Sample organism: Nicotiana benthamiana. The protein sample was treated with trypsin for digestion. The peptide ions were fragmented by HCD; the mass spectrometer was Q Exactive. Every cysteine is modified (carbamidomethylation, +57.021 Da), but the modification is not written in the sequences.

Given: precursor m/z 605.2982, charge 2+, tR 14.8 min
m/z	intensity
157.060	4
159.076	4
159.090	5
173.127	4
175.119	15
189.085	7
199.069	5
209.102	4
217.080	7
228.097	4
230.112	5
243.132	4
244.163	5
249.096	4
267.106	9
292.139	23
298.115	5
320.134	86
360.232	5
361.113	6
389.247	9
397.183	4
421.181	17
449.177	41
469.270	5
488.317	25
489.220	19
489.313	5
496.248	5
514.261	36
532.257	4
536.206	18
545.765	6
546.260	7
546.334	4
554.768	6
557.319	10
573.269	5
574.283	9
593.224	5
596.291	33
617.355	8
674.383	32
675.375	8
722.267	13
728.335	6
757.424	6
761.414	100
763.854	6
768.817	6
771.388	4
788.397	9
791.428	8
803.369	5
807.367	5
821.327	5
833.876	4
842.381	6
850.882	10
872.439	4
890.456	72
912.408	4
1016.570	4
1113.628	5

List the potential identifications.
  (pyro)-QAHESGEVRLT: near certain

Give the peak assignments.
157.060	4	?
159.076	4	?
159.090	5	?
173.127	4	?
175.119	15	?
189.085	7	int(ES-CO)
199.069	5	int(ES-H2O)
209.102	4	int(AH)
217.080	7	int(ES)
228.097	4	?
230.112	5	?
243.132	4	?
244.163	5	?
249.096	4	int(HE-H2O)
267.106	9	int(HE)
292.139	23	a3
298.115	5	?
320.134	86	b3
360.232	5	?
361.113	6	?
389.247	9	y3
397.183	4	?
421.181	17	a4
449.177	41	b4
469.270	5	?
488.317	25	y4
489.220	19	b9^2+
489.313	5	?
496.248	5	?
514.261	36	y9^2+
532.257	4	?
536.206	18	b5
545.765	6	b10^2+
546.260	7	?
546.334	4	?
554.768	6	?
557.319	10	?
573.269	5	?
574.283	9	?
593.224	5	b6
596.291	33	precursor-H2O^2+
617.355	8	y5
674.383	32	y6
675.375	8	?
722.267	13	b7
728.335	6	?
757.424	6	?
761.414	100	y7
763.854	6	?
768.817	6	?
771.388	4	?
788.397	9	?
791.428	8	?
803.369	5	?
807.367	5	?
821.327	5	b8
833.876	4	?
842.381	6	?
850.882	10	?
872.439	4	y8-H2O
890.456	72	y8
912.408	4	?
1016.570	4	?
1113.628	5	?

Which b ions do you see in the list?
b3, b4, b5, b6, b7, b8, b9 and b10.

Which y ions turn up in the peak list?
y3, y4, y5, y6, y7, y8 and y9.

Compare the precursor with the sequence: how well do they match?
m/z calculated: 605.2966. Resulting error: +2.7 ppm.

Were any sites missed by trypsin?
1 (after R9).